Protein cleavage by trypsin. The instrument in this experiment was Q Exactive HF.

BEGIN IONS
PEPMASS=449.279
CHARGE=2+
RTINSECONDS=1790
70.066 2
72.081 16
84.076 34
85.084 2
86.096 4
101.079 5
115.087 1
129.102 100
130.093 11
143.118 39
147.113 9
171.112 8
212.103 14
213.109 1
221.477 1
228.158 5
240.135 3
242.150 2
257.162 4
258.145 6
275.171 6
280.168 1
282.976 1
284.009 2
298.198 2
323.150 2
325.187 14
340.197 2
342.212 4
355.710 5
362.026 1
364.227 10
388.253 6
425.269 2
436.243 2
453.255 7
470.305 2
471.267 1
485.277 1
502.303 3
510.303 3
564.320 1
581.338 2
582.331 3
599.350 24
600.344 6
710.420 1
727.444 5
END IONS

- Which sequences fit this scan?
  AVKPNLQK (0.99)

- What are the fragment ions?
  129.102: y(1)-H2O+, 143.118: a(2)+, 599.350: y(5)+, 72.081: V immonium, 325.187: internal-PNL, 364.227: y(6)++, 147.113: y(1)+, 171.112: b(2)+, 258.145: y(2)-NH3+, 388.253: y(3)+, 275.171: y(2)+, 727.444: y(6)+, 355.710: y(6)-NH3++, 86.096: L/I immonium, 257.162: y(2)-H2O+, 510.303: b(5)+, 502.303: y(4)+, 70.066: P immonium, 340.197: internal-KPN, 710.420: y(6)-NH3+

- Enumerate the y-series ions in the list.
  y1, y2, y3, y4, y5 and y6.

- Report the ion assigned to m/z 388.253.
  The signal at m/z 388.253 is annotated y(3)+: the last 3 residues (LQK), charge 1+.